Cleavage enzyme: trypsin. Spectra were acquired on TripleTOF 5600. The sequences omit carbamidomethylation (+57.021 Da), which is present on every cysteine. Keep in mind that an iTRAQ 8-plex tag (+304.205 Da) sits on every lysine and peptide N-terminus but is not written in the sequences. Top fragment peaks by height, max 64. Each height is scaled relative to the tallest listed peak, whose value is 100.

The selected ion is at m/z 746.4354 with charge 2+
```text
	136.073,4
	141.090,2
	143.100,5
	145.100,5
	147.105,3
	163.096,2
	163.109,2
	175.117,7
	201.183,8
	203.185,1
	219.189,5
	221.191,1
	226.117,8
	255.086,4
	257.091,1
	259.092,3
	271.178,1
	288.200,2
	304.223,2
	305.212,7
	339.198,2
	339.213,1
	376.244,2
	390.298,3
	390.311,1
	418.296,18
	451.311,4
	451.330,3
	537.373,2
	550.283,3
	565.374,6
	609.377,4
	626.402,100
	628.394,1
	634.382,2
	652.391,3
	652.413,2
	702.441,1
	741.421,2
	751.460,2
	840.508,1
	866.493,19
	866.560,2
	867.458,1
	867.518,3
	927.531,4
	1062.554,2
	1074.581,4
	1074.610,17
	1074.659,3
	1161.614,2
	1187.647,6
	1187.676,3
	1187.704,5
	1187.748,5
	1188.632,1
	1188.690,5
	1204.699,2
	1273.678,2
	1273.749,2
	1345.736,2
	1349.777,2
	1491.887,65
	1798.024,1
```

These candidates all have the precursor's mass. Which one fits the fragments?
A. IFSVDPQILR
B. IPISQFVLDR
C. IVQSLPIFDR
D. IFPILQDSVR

The answer is A, IFSVDPQILR. b and y ions matched to peaks: 13 for A, 3 for B, 3 for C and 5 for D.

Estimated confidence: high
Matched peaks: 175.12 [y1], 226.12 [internal PQ], 271.18 [y2-NH3], 288.20 [y2], 305.21 [cleaved tag], 390.30 [a1], 418.30 [b1], 537.37 [a2], 565.37 [b2], 609.38 [y5-NH3], 626.40 [y5], 634.38 [b3-H2O], 652.39 [b3], 741.42 [y6], 751.46 [b4], 840.51 [y7], 866.49 [b5], 927.53 [y8], 1074.58 [y9], 1187.65 [b8-NH3], 1204.70 [b8], 1491.89 [parent]